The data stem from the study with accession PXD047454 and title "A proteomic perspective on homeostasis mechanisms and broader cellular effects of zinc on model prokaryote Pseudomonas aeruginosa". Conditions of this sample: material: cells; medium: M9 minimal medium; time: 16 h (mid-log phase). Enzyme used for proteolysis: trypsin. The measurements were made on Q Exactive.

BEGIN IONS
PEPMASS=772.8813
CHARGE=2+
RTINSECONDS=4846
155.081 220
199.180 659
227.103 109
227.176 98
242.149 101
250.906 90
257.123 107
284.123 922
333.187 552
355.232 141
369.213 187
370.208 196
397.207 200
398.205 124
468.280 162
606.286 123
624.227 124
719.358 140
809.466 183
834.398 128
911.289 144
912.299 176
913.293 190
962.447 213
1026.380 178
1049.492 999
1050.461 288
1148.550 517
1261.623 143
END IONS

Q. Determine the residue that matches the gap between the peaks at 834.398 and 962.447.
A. Gap: 128.049 | Match: glutamine (Q) | Residue mass: 128.059

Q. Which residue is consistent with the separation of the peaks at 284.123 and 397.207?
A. A difference of 113.084 is observed; it matches leucine or isoleucine (L/I), residue mass 113.084.

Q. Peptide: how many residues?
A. It has 15 residues.

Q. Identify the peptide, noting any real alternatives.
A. GPEIVSQDISADGTR
Confidence: 99%

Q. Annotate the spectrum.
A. 155.081 (b2), 227.103 (int(PE)), 284.123 (b3), 333.187 (y3), 369.213 (a4), 397.207 (b4), 606.286 (y6), 719.358 (y7), 834.398 (y8), 962.447 (y9), 1049.492 (y10), 1148.550 (y11), 1261.623 (y12)

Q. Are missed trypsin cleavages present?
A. No site was missed.

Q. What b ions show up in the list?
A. b2, b3 and b4.